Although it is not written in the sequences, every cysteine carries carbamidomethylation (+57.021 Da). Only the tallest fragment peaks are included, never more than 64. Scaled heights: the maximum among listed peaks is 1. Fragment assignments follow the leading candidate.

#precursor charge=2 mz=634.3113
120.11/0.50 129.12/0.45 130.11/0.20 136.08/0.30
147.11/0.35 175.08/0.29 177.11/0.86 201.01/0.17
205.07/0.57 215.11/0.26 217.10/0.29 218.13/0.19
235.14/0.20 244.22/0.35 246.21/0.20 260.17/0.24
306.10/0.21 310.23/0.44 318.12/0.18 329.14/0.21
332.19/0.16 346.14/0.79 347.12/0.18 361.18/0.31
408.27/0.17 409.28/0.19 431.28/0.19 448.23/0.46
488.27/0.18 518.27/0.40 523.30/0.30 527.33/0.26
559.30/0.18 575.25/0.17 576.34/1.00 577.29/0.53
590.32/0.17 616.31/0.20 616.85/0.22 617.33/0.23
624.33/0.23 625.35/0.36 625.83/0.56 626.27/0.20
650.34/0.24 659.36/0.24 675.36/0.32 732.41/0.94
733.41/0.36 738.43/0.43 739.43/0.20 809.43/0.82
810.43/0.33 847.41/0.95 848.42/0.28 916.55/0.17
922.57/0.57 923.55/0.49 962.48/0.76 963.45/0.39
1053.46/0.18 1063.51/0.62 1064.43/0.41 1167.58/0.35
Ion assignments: 129.12 = y1-H2O, 136.08 = immonium Y, 147.11 = y1, 201.01 = b2-NH3, 246.21 = y2, 318.12 = a3, 329.14 = b3-NH3, 346.14 = b3, 409.28 = y3, 431.28 = a4, 616.31 = a6, 624.33 = y5, 625.35 = prec-H2O(2+), 738.43 = y6, 739.43 = y6 M+1, 809.43 = y7, 810.43 = y7 M+1, 922.57 = y8
Call: CGQLANSQYVK (99%)
Calculated monoisotopic mass: 1266.6027 Da
Error: +4.2 ppm
Backbone bonds with an ion: 7 of 10
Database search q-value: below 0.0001
Protein: Transcriptional regulator protein-like protein (Nmar_1014, A9A3H8)
Residues: 111-121
Protein's organism: Nitrosopumilus maritimus
Neutral mass: 1266.608 Da
Residues the ladder does not order: C1-Q3, S7-Q8

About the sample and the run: The specimen is from Nitrosopumilus maritimus SCM1. Sample conditions: strain: SCM1; material: whole cells; medium: trace metal clean medium with 1 mM ammonia. Enzyme used for proteolysis: trypsin. The mass spectrometer was Orbitrap Fusion. MS2 resolution: low (0.5 m/z tolerance).